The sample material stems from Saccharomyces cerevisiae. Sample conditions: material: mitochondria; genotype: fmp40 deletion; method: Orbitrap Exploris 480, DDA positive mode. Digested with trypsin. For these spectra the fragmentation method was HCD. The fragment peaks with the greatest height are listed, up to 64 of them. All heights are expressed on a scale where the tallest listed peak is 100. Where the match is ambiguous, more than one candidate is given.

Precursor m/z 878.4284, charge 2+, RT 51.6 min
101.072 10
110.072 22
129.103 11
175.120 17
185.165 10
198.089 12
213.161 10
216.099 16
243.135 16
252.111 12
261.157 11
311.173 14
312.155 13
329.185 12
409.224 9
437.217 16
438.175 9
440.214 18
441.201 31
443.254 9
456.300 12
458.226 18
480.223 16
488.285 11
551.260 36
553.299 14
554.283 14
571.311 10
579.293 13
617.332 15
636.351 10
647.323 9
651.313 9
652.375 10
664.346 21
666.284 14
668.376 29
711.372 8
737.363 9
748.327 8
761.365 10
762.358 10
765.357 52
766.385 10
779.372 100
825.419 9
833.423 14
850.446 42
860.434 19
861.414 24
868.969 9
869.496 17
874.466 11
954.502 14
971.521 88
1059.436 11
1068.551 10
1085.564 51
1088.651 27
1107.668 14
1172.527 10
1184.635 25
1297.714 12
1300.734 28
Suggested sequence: no reliable match
Measured neutral mass: 1754.842 Da